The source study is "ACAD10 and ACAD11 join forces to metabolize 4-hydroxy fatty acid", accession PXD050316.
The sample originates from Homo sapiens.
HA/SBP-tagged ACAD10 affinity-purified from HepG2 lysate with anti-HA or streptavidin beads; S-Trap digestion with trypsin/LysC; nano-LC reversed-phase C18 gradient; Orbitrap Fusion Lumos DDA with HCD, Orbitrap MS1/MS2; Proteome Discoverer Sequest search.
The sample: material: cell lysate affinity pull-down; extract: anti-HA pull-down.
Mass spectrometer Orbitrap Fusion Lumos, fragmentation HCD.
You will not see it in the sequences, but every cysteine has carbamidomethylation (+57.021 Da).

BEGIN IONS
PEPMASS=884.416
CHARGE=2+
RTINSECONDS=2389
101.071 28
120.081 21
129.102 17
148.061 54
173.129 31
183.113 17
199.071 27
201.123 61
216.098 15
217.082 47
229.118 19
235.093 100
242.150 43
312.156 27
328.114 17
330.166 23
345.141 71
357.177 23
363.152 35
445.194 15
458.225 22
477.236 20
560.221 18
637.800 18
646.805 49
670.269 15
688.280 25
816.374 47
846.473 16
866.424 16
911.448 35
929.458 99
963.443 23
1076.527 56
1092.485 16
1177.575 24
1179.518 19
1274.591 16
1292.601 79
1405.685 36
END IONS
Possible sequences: {"LSEDDQKIFTDLQSE": "99%"}
Modified residues: none
Formula: C75H118N18O31
Calculated mass: 1766.8210 Da
Matched intensity: 89%
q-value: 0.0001
Neutral mass: 1766.817 Da
Order taken from the database: L1-S2
Peak identities: 101.071 (Imm-Q) | 120.081 (Imm-F) | 148.061 (y1) | 173.129 (a2) | 183.113 (b2-H2O) | 201.123 (b2) | 216.098 (int(QS)) | 217.082 (y2-H2O) | 229.118 (int(DL)) | 235.093 (y2) | 242.150 (int(LQ)) | 312.156 (b3-H2O) | 330.166 (b3) | 345.141 (y3-H2O) | 357.177 (int(DLQ)) | 363.152 (y3) | 445.194 (b4) | 458.225 (y4-H2O) | 477.236 (int(IFTD)) | 560.221 (b5) | 637.800 (b11-H2O^2) | 646.805 (b11^2) | 670.269 (b6-H2O) | 688.280 (b6) | 816.374 (b7) | 911.448 (b8-H2O) | 929.458 (b8) | 1076.527 (b9) | 1177.575 (b10) | 1274.591 (b11-H2O) | 1292.601 (b11) | 1405.685 (b12)